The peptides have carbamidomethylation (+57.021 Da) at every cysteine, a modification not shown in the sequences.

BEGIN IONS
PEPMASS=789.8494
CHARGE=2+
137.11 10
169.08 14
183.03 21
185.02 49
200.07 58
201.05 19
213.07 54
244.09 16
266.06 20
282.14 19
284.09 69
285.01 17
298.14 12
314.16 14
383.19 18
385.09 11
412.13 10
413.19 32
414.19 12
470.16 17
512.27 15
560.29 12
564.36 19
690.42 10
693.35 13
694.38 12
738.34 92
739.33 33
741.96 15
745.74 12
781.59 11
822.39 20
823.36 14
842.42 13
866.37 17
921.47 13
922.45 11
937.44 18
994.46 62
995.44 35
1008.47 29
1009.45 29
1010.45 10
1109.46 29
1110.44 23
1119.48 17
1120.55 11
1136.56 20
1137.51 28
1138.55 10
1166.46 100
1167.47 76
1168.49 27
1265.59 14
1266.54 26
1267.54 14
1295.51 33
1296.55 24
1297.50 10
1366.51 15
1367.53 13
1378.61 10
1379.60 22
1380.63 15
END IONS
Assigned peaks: 282.14 -> y2 +PR[Label:13C(6)15N(4)], 383.19 -> y3 +T, 512.27 -> y4 +E, 738.34 -> y6 +PE, 866.37 -> y7 +Q, 937.44 -> y8 +A, 994.46 -> y9 +G, 1109.46 -> y10 +D, 1166.46 -> y11 +G, 1295.51 -> y12 +E, 1366.51 -> y13 +A, 213.07 -> b2 +DP, 284.09 -> b3 +A, 413.19 -> b4 +E, 470.16 -> b5 +G, 266.06 -> b3-H2O, 385.09 -> a4, 185.02 -> a2 or y1, 414.19 -> b4 M+1, 739.33 -> y6 M+1, 995.44 -> y9 M+1, 1110.44 -> y10 M+1, 1167.47 -> y11 M+1, 1296.55 -> y12 M+1, 1367.53 -> y13 M+1
Peptide: DPAEGDGAQPEETPR[Label:13C(6)15N(4)]
Confidence: 0.99
Calculated mass: 1577.6833 Da; Explained intensity: 57%; Organism: Homo sapiens; Observed mass: 1577.684 Da; Residues whose order the peaks leave open: D1-P2, P10-E11, P14-R15

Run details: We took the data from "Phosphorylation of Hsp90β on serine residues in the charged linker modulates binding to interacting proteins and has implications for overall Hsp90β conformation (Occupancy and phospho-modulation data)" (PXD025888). The biological source of the sample is Homo sapiens. The instrument used was Orbitrap Fusion. Fragment masses are of low resolution, good to about 0.5 m/z.